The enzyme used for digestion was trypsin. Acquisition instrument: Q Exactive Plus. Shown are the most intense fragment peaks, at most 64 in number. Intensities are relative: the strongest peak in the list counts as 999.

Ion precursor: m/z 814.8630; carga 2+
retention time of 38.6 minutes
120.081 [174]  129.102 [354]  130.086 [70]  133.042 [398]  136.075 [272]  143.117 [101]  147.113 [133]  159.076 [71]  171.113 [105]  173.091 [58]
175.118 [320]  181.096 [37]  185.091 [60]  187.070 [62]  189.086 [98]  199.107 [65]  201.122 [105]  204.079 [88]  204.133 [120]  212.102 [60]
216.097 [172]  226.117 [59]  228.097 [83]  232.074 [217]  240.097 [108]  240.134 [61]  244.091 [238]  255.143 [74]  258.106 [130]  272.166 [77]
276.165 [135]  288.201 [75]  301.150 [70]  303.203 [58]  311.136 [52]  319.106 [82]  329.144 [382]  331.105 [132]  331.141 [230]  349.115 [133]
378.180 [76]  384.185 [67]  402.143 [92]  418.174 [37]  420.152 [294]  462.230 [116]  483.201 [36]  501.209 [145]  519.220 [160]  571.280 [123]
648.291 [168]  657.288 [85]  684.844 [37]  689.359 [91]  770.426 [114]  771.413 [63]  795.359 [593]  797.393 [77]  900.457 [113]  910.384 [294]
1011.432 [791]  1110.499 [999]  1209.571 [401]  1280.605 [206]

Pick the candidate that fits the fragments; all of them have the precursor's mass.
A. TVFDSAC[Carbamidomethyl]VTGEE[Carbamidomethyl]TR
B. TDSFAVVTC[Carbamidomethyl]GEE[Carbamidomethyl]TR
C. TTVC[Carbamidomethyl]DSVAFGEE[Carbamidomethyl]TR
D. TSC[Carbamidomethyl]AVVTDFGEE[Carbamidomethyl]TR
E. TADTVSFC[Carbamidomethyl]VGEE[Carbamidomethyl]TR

D, peptide TSC[Carbamidomethyl]AVVTDFGEE[Carbamidomethyl]TR.

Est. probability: 0.85
Could also be: TSC[Carbamidomethyl]AVVTDFGE[Carbamidomethyl]ETR (0.05)
Fragment matches (top candidate):
y9: 1110.499
y8: 1011.432
y6: 795.359
y10: 1209.571
imm(C(cam)): 133.042
y1: 175.118
b4: 420.152
y7: 910.384
int. C[Carbamidomethyl]AV: 331.141
int. C[Carbamidomethyl]A: 232.074
y11: 1280.605
imm(F): 120.081
y5: 648.291
b5: 519.220
b5-H2O: 501.209
y2: 276.165
b3: 349.115
b3-H2O: 331.105
y3: 462.230
int. VT: 201.122
int. AV: 171.113
int. AV-CO: 143.117
b2: 189.086
b4-H2O: 402.143
int. C[Carbamidomethyl]A-CO: 204.079
int. SC[Carbamidomethyl]A: 319.106
int. GE-CO: 159.076
int. GE: 187.070
int. SC[Carbamidomethyl]AV: 418.174